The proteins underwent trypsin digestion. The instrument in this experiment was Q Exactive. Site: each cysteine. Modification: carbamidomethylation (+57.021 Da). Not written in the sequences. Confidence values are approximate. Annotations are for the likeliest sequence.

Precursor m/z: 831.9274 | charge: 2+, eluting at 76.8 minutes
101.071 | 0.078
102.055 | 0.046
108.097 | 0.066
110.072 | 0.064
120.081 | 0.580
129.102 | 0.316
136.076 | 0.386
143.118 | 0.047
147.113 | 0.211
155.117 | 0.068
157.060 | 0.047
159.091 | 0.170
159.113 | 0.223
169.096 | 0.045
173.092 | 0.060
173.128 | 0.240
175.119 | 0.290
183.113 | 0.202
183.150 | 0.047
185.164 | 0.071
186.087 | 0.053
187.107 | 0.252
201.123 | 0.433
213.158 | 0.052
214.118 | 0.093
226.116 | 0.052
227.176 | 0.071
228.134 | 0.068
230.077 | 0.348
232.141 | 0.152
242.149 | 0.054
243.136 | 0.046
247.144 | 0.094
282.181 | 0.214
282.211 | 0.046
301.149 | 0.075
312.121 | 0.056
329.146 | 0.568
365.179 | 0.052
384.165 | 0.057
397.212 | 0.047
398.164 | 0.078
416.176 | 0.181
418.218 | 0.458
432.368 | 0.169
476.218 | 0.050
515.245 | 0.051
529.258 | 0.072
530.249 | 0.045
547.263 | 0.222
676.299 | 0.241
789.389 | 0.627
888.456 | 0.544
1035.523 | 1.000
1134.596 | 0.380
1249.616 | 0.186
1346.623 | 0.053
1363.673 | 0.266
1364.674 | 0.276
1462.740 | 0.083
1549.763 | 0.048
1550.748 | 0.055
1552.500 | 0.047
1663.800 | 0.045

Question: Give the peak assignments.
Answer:
- imm. E, 102.06
- imm. F, 120.08
- imm. W, 159.09
- int(SV-CO), 159.11
- int(SV-H2O), 169.10
- a2+, 173.13
- y1+, 175.12
- b2-H2O+, 183.11
- int(VI-CO), 185.16
- int(SV), 187.11
- b2+, 201.12
- int(VI), 213.16
- int(VN), 214.12
- int(ND), 230.08
- y2+, 232.14
- int(IE), 243.14
- int(VF), 247.14
- b3-H2O+, 282.18
- int(SVN), 301.15
- int(VND), 329.15
- b4-NH3+, 397.21
- int(SVND), 416.18
- y3+, 418.22
- b5+, 529.26
- y4+, 547.26
- y5+, 676.30
- y6+, 789.39
- y7+, 888.46
- y8+, 1035.52
- y9+, 1134.60
- y10+, 1249.62
- y11-NH3+, 1346.62
- y11+, 1363.67
- y11+ iso1, 1364.67
- y12+, 1462.74
- y13+, 1549.76

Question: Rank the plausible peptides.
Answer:
  LSVNDVFVIEEWGR: 99%

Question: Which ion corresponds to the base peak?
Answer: m/z 1035.523 is y8+: the last 8 residues (FVIEEWGR), charge 1+.